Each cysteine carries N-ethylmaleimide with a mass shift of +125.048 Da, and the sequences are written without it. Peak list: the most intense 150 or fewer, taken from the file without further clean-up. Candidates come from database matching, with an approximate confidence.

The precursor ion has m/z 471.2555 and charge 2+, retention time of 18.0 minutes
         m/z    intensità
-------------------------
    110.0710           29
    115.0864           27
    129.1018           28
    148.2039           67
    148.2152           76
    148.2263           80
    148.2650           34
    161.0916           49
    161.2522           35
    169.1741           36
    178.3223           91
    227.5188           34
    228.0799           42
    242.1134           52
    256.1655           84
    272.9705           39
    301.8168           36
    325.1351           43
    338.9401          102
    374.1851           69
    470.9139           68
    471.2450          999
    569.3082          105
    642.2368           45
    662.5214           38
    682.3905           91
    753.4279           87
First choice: TSAILHDGK
P(correct): 90%
Other candidates: nothing close
PTMs: none
Formula: C40H68N12O14
Calculated mass: 940.4978 Da
Share of listed intensity explained: 18%
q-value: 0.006
Observed mass: 940.496 Da
Order not fixed by the main ion series: T1-S2, L5-K9
Fragment assignments: 569.3082 is y5 | 682.3905 is y6 | 753.4279 is y7 | 129.1018 is y1-H2O | 242.1134 is b3-H2O | 161.0916 is a2 | 110.0710 is imm(H)

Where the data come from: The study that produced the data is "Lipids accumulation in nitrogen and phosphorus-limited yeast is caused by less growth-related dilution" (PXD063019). Species in the dataset: Yarrowia lipolytica and Rhodotorula toruloides. Conditions of this sample: strain: IFO0880; material: cells; method: label-free data-dependent acquisition, Orbitrap Fusion Lumos. Enzyme: trypsin. Fragmentation used: HCD.